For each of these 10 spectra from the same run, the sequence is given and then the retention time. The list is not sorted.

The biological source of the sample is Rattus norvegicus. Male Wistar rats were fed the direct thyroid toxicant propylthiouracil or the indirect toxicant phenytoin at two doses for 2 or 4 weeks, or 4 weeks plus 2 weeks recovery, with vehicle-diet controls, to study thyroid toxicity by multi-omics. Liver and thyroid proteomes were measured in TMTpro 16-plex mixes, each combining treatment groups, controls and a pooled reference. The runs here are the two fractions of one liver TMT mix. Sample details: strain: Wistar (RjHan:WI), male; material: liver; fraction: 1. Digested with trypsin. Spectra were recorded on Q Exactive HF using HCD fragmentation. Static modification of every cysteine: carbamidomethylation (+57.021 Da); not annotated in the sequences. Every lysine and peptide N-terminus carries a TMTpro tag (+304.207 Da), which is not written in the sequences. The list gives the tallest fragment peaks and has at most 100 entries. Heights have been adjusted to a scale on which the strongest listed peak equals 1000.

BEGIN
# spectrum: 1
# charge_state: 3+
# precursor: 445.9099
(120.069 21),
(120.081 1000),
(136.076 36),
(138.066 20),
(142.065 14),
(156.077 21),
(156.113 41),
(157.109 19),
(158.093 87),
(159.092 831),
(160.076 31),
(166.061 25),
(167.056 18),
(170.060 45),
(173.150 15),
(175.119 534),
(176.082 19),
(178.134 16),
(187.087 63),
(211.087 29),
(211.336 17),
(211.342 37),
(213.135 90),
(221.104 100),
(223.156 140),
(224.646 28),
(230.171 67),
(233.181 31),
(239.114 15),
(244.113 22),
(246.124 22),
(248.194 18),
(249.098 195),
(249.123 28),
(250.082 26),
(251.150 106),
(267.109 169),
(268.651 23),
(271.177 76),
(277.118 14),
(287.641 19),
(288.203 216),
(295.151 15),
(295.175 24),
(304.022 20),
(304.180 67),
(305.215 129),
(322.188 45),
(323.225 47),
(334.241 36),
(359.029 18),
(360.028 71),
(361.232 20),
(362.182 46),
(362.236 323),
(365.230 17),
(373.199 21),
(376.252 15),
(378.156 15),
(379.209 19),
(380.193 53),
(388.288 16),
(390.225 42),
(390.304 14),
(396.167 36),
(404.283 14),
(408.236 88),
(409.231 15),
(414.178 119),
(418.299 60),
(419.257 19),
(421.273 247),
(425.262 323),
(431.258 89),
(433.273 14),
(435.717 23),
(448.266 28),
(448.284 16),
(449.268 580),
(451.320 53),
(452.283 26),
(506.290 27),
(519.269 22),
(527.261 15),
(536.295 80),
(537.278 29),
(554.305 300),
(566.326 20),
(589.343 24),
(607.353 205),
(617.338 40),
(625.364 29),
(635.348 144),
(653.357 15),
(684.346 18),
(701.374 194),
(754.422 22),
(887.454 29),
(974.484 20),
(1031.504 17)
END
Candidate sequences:
1. GSWFEHIR, near certain
Annotated peaks: {"120.08": "imm F", "157.11": "y1-H2O", "158.09": "y1-NH3", "159.09": "imm W", "175.12": "y1", "213.14": "y3 2+", "223.16": "internal-HI-CO", "239.11": "internal-EH-CO", "249.10": "internal-EH-H2O", "249.12": "internal-FE-CO", "251.15": "internal-HI", "267.11": "internal-EH", "268.65": "y4-H2O 2+", "271.18": "y2-NH3", "277.12": "internal-FE", "288.20": "y2", "305.22": "cleaved tag", "334.24": "a1", "362.18": "internal-EHI-H2O", "362.24": "b1", "380.19": "internal-EHI", "396.17": "internal-FEH-H2O", "408.24": "y3-NH3", "414.18": "internal-FEH", "421.27": "a2", "425.26": "y3", "431.26": "b2-H2O", "435.72": "y6-NH3 2+", "449.27": "b2", "527.26": "internal-FEHI", "536.30": "y4-H2O", "537.28": "y4-NH3", "554.31": "y4", "607.35": "a3", "617.34": "b3-H2O", "635.35": "b3", "684.35": "y5-NH3", "701.37": "y5", "887.45": "y6", "974.48": "y7"}
RT (min): 58.9

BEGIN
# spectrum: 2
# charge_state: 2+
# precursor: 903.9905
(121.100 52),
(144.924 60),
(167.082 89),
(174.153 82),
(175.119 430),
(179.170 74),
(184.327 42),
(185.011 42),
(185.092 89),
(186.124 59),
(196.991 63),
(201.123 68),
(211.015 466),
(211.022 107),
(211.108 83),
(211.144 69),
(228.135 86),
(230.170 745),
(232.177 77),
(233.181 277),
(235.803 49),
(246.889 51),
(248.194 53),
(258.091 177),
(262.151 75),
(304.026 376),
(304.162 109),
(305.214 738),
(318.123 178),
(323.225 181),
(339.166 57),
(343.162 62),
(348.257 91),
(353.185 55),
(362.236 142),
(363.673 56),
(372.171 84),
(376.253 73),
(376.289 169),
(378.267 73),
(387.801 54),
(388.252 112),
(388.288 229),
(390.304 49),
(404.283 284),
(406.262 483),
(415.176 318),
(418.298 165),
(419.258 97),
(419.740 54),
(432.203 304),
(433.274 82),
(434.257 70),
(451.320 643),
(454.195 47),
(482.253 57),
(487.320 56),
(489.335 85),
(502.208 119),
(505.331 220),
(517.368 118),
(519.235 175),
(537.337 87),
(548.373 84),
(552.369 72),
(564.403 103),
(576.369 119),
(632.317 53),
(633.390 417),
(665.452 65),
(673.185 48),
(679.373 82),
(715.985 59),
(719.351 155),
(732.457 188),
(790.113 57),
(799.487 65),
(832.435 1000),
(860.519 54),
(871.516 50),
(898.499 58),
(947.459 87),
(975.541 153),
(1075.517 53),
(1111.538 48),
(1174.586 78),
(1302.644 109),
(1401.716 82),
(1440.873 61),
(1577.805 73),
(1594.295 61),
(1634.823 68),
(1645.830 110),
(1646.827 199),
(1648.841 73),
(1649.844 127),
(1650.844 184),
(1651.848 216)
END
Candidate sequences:
1. TVQVQDLSISPCR, near certain
Annotated peaks: {"175.12": "y1", "305.21": "cleaved tag", "318.12": "y2-NH3", "343.16": "internal-VQD", "378.27": "a1", "406.26": "b1", "415.18": "y3-NH3", "432.20": "y3", "487.32": "b2-H2O", "502.21": "y4-NH3", "505.33": "b2", "519.24": "y4", "632.32": "y5", "633.39": "b3", "719.35": "y6", "732.46": "b4", "832.44": "y7", "860.52": "b5", "947.46": "y8", "975.54": "b6", "1075.52": "y9", "1174.59": "y10", "1302.64": "y11", "1401.72": "y12"}
RT (min): 70.4

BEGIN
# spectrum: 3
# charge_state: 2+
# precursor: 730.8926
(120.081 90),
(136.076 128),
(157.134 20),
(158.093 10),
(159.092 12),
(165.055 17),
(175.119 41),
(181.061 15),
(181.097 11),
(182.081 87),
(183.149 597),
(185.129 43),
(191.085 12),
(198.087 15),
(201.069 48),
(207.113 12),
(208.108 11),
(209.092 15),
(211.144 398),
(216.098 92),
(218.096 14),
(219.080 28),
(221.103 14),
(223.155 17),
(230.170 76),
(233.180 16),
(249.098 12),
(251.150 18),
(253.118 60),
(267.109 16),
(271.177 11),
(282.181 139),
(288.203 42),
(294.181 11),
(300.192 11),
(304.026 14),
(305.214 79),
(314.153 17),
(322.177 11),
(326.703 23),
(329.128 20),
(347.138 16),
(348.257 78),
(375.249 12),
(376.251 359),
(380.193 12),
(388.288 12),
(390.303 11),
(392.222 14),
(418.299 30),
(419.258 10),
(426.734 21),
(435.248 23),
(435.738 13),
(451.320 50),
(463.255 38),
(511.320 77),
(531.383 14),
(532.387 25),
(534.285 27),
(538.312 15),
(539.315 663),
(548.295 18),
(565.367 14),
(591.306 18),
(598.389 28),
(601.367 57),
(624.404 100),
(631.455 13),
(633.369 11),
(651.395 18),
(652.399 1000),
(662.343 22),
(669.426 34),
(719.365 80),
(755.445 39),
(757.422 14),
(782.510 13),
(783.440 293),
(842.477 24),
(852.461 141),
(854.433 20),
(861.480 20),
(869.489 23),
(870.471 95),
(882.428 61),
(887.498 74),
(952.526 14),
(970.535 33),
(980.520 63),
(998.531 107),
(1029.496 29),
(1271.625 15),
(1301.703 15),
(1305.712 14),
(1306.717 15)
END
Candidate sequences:
1. AYLMSQPLAY, near certain
Annotated peaks: {"136.08": "imm Y", "157.13": "internal-LA-CO", "182.08": "y1", "183.15": "internal-PL-CO", "185.13": "internal-LA", "191.09": "internal-MS-CO", "198.09": "internal-SQ-H2O", "201.07": "internal-MS-H2O", "211.14": "internal-PL", "216.10": "internal-SQ", "219.08": "internal-MS", "253.12": "y2", "282.18": "internal-PLA", "305.21": "cleaved tag", "329.13": "internal-MSQ-H2O", "347.14": "internal-MSQ", "348.26": "a1", "376.25": "b1", "463.26": "y4", "511.32": "a2", "539.32": "b2", "624.40": "a3", "652.40": "b3", "755.45": "a4", "783.44": "b4", "842.48": "a5", "852.46": "b5-H2O", "870.47": "b5", "970.54": "a6", "980.52": "b6-H2O", "998.53": "b6"}
RT (min): 98.6

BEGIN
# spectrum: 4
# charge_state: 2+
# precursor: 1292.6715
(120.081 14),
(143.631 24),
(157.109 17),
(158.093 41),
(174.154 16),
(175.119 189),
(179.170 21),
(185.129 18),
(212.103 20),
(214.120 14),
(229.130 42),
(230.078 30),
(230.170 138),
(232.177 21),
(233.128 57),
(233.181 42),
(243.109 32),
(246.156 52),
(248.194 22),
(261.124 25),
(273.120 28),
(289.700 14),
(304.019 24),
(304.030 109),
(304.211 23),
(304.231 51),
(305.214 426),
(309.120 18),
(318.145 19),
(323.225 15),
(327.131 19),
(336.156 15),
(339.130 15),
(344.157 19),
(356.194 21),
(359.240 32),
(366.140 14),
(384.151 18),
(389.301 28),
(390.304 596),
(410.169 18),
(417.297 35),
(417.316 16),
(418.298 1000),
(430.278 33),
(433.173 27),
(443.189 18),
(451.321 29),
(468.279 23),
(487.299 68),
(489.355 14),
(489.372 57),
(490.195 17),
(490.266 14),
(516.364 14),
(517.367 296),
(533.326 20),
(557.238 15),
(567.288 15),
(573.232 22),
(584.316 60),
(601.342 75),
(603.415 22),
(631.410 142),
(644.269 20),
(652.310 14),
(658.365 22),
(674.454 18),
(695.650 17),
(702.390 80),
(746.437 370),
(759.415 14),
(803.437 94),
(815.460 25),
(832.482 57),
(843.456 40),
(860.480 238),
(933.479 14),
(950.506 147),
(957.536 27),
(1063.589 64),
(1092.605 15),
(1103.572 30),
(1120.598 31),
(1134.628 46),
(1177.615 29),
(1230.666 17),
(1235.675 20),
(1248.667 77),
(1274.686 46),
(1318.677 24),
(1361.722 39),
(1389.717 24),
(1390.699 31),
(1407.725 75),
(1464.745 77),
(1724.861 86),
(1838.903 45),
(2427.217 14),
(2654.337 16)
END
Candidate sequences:
1. IVNDNPYGN[Deamidated]GTAIFTTNGAIAR, near certain
Annotated peaks: {"120.08": "imm F", "157.11": "y1-H2O", "158.09": "y1-NH3", "175.12": "y1", "185.13": "internal-AI", "212.10": "internal-NP", "214.12": "internal-VN", "229.13": "y2-NH3", "230.08": "internal-ND", "233.13": "internal-PY-CO", "243.11": "internal-NGA", "246.16": "y2", "261.12": "internal-PY", "273.12": "internal-TNG", "305.21": "cleaved tag", "318.15": "internal-PYG", "327.13": "internal-DNP", "344.16": "internal-TNGA", "356.19": "internal-NGAI", "359.24": "y3", "390.30": "a1", "418.30": "b1", "430.28": "y4", "433.17": "internal-PYGN[Deamidated]", "443.19": "internal-VNDN", "487.30": "y5", "489.37": "a2", "490.20": "internal-DNPY", "517.37": "b2", "584.32": "y6-NH3", "601.34": "y6", "603.42": "a3", "631.41": "b3", "702.39": "y7", "746.44": "b4", "803.44": "y8", "832.48": "a5", "843.46": "b5-NH3", "860.48": "b5", "933.48": "y9-NH3", "950.51": "y9", "957.54": "b6", "1063.59": "y10", "1092.61": "a7", "1103.57": "b7-NH3", "1120.60": "b7", "1134.63": "y11", "1177.62": "b8", "1235.68": "y12", "1274.69": "y13-H2O", "1389.72": "y14-H2O", "1390.70": "y14-NH3", "1407.73": "y14", "1464.75": "y15", "1724.86": "y17", "1838.90": "y18"}
RT (min): 93.2

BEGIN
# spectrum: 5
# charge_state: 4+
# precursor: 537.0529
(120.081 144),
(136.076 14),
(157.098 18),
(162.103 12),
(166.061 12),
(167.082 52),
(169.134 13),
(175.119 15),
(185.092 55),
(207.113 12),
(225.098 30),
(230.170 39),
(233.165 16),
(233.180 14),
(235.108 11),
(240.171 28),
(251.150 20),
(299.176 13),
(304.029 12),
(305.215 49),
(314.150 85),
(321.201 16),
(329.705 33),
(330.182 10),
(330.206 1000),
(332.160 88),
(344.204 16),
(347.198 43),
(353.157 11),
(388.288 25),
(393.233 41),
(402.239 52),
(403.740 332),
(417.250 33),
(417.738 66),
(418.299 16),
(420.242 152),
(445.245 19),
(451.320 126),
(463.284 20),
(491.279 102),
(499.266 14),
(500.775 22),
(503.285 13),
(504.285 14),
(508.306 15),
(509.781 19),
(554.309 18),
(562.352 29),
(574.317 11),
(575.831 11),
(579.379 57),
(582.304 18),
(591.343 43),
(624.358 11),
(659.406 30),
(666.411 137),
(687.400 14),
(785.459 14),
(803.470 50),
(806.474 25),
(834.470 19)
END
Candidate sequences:
1. DAM[Oxidation]LFPSFIHSQK, very likely
Annotated peaks: {"120.08": "imm F", "305.22": "cleaved tag", "314.15": "internal-FPS-H2O", "332.16": "internal-FPS", "353.16": "internal-HSQ", "393.23": "y4-H2O 2+", "402.24": "y4 2+", "420.24": "b1", "445.25": "internal-LFPS", "451.32": "y1", "463.28": "a2", "491.28": "b2", "562.35": "y2-NH3", "574.32": "b3-CH4SO", "575.83": "y7 2+", "579.38": "y2", "582.30": "internal-PSFIH", "624.36": "y8 2+", "666.41": "y3", "687.40": "b4-CH4SO", "785.46": "y4-H2O", "803.47": "y4", "834.47": "b5-CH4SO"}
RT (min): 68.2

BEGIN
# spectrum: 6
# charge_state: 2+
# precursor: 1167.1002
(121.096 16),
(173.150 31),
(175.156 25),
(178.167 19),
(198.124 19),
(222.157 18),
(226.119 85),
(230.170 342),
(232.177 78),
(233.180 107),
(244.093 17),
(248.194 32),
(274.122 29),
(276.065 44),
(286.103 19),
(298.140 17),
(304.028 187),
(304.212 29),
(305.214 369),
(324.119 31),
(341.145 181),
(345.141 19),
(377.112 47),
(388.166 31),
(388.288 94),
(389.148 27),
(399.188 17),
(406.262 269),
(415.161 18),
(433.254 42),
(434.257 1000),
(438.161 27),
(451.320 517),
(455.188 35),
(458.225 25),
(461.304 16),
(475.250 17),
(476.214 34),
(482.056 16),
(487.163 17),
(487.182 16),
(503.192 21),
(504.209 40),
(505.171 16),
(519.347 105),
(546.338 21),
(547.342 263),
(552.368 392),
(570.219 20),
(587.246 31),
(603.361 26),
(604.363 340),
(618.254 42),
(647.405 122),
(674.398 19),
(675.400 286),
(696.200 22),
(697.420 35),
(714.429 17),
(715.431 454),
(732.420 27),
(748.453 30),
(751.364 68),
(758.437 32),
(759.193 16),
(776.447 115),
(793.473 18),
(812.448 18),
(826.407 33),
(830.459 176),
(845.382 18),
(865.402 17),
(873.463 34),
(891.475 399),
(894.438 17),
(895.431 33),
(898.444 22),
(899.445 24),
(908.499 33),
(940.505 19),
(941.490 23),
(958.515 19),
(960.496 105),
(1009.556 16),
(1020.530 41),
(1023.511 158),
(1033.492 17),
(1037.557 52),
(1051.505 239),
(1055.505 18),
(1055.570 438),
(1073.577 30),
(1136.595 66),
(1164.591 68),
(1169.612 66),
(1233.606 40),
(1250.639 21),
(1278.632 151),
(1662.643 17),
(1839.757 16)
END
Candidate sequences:
1. ELGATDCINPQDYTK, near certain
Annotated peaks: {"198.12": "internal-PQ-CO", "226.12": "internal-PQ", "244.09": "internal-QD", "274.12": "internal-CI", "276.07": "internal-DC", "305.21": "cleaved tag", "341.15": "internal-PQD", "345.14": "internal-GATD", "377.11": "internal-TDC", "388.17": "internal-CIN", "389.15": "internal-DCI", "406.26": "a1", "434.26": "b1", "451.32": "y1", "455.19": "internal-NPQD", "503.19": "internal-DCIN", "504.21": "internal-PQDY", "519.35": "a2", "547.34": "b2", "552.37": "y2", "604.36": "b3", "647.41": "a4", "675.40": "b4", "697.42": "y3-H2O", "715.43": "y3", "748.45": "a5", "758.44": "b5-H2O", "776.45": "b5", "812.45": "y4-H2O", "830.46": "y4", "873.46": "b6-H2O", "891.48": "b6", "940.51": "y5-H2O", "941.49": "y5-NH3", "958.52": "y5", "1023.51": "a7", "1033.49": "b7-H2O", "1037.56": "y6-H2O", "1051.51": "b7", "1055.57": "y6", "1136.60": "a8", "1164.59": "b8", "1169.61": "y7", "1250.64": "a9", "1278.63": "b9"}
RT (min): 75.1

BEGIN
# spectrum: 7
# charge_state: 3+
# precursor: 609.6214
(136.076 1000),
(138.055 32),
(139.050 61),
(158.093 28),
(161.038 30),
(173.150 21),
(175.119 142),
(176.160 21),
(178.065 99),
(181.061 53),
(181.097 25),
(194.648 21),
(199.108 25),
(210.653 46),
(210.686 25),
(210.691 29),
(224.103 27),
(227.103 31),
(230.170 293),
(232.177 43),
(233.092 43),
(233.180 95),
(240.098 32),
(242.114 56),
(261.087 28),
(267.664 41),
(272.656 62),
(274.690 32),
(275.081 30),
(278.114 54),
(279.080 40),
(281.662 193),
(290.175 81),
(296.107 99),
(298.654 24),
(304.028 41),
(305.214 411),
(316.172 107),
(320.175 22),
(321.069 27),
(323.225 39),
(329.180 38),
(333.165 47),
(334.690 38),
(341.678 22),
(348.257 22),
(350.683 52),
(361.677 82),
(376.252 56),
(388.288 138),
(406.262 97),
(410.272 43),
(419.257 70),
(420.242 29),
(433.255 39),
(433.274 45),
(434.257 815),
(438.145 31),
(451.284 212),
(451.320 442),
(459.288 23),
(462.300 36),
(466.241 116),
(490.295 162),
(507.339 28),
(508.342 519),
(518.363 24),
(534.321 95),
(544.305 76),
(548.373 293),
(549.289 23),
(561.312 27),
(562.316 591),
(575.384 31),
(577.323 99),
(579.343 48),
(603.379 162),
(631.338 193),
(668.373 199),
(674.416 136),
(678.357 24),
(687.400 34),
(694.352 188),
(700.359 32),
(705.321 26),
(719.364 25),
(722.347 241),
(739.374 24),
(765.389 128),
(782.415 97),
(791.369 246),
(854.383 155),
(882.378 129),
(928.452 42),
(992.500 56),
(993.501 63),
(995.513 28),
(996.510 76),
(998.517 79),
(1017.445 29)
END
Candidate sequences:
1. EQCCYNCGK, near certain
Annotated peaks: {"136.08": "imm Y", "275.08": "internal-NC", "278.11": "internal-YN", "305.21": "cleaved tag", "321.07": "internal-CC", "334.69": "y3 2+", "406.26": "a1", "434.26": "b1", "438.15": "internal-CYN", "451.32": "y1", "508.34": "y2", "534.32": "a2", "544.31": "b2-H2O", "562.32": "b2", "668.37": "y3", "694.35": "a3", "705.32": "b3-NH3", "722.35": "b3", "765.39": "y4-NH3", "782.42": "y4", "854.38": "a4", "882.38": "b4", "928.45": "y5-NH3"}
RT (min): 39.5

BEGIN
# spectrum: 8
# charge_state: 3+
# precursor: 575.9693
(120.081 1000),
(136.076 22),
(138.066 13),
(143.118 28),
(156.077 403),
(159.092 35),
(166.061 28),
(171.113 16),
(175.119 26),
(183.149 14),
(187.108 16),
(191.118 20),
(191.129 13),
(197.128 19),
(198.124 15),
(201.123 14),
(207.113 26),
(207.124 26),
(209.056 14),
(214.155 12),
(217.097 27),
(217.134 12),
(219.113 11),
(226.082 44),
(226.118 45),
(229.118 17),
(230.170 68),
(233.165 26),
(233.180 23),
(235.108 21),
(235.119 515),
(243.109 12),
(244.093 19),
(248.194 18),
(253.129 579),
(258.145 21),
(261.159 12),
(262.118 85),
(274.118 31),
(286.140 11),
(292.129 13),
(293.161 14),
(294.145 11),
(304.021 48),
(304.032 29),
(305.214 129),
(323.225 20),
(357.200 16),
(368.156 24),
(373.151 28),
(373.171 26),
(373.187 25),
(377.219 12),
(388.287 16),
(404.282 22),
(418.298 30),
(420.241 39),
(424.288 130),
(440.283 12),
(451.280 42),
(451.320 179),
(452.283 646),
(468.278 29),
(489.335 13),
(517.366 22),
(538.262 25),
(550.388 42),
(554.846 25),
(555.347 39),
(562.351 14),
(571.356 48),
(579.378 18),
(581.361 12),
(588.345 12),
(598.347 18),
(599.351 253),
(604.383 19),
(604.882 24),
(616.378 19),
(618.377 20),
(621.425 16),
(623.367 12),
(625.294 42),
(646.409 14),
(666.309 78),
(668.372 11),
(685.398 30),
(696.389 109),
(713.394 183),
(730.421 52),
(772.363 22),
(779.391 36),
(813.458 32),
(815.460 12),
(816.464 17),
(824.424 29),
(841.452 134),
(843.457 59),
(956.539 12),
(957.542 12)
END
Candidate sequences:
1. FFNQLFSGLDPH, near certain
Annotated peaks: {"120.08": "imm F", "138.07": "y1-H2O", "143.12": "internal-GL-CO", "156.08": "y1", "171.11": "internal-GL", "201.12": "internal-LD-CO", "207.11": "internal-FS-CO", "217.10": "internal-FS-H2O", "229.12": "internal-LD", "233.17": "internal-LF-CO", "235.11": "internal-FS", "235.12": "y2-H2O", "243.11": "internal-NQ", "253.13": "y2", "258.15": "internal-SGL", "261.16": "internal-LF", "262.12": "internal-FN", "274.12": "internal-FSG-H2O", "286.14": "internal-GLD", "292.13": "internal-FSG", "305.21": "cleaved tag", "368.16": "y3", "373.17": "internal-SGLD", "424.29": "a1", "452.28": "b1", "538.26": "y5", "571.36": "a2", "599.35": "b2", "625.29": "y6", "685.40": "a3", "713.39": "b3", "772.36": "y7", "813.46": "a4", "824.42": "b4-NH3", "841.45": "b4"}
RT (min): 114.4

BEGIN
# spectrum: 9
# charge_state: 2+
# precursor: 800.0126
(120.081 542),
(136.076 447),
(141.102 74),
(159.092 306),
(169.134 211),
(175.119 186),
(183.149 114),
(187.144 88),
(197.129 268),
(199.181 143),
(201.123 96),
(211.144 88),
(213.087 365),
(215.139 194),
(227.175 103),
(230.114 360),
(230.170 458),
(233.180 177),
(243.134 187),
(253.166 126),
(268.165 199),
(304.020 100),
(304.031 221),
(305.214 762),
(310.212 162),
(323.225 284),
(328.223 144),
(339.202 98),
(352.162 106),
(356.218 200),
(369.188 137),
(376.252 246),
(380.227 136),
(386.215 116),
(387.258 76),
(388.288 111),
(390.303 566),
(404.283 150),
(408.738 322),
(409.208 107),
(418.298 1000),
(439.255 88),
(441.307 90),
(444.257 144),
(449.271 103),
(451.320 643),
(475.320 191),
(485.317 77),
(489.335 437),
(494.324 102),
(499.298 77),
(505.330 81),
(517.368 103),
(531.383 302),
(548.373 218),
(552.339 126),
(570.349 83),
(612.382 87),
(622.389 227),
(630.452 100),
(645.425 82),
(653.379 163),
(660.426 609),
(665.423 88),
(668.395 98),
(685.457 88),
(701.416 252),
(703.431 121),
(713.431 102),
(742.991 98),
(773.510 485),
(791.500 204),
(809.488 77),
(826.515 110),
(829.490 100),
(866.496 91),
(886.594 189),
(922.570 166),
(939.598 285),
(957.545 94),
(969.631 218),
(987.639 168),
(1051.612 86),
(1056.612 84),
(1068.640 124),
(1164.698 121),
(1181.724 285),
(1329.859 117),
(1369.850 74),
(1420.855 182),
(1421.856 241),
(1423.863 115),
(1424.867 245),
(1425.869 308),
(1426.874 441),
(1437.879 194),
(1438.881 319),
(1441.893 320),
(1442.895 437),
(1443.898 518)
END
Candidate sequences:
1. ILELLTLIRPN, near certain
Annotated peaks: {"213.09": "y2-NH3", "230.11": "y2", "305.21": "cleaved tag", "310.21": "internal-LLT-H2O", "328.22": "internal-LLT", "356.22": "internal-LEL", "369.19": "y3-NH3", "386.22": "y3", "390.30": "a1", "418.30": "b1", "441.31": "internal-LLTL", "499.30": "y4", "531.38": "b2", "612.38": "y5", "660.43": "b3", "685.46": "b9 2+", "713.43": "y6", "773.51": "b4", "791.50": "precursor-NH3 2+", "809.49": "y7-NH3", "826.52": "y7", "886.59": "b5", "922.57": "y8-NH3", "939.60": "y8", "969.63": "b6-H2O", "987.64": "b6", "1051.61": "y9-NH3", "1068.64": "y9", "1164.70": "y10-NH3", "1181.72": "y10"}
RT (min): 123.0

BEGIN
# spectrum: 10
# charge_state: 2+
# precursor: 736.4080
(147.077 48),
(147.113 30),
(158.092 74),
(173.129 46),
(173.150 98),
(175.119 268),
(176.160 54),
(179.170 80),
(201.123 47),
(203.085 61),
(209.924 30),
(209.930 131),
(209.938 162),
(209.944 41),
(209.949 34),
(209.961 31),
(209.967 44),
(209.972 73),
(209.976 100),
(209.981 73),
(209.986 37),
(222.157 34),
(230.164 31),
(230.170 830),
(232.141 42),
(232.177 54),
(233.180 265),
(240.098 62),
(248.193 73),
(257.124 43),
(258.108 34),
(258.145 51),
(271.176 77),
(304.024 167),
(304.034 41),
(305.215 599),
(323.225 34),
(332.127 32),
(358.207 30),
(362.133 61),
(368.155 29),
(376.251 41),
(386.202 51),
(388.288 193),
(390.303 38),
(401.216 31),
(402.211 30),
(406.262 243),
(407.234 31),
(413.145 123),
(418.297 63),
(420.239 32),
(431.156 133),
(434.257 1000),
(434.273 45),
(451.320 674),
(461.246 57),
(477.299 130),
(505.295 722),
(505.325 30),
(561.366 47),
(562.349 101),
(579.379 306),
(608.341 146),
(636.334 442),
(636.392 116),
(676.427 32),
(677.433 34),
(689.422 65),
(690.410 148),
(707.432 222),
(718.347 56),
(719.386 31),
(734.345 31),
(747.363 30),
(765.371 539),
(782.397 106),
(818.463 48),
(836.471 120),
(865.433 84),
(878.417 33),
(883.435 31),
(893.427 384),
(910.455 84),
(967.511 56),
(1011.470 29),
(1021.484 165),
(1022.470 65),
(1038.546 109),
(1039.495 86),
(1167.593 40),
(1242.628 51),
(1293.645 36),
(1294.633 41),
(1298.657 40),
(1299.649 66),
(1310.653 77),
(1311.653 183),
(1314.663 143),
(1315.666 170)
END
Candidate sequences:
1. EAMEQQK, near certain
Annotated peaks: {"203.09": "internal-AM", "240.10": "internal-EQ-H2O", "257.12": "internal-QQ", "258.11": "internal-EQ", "305.22": "cleaved tag", "332.13": "internal-AME", "406.26": "a1", "434.26": "b1", "451.32": "y1", "477.30": "a2", "505.30": "b2", "561.37": "y2-H2O", "562.35": "y2-NH3", "579.38": "y2", "608.34": "a3", "636.33": "b3", "689.42": "y3-H2O", "690.41": "y3-NH3", "707.43": "y3", "747.36": "b4-H2O", "765.37": "b4", "818.46": "y4-H2O", "836.47": "y4", "865.43": "a5", "893.43": "b5", "967.51": "y5", "1021.48": "b6", "1038.55": "y6"}
RT (min): 38.6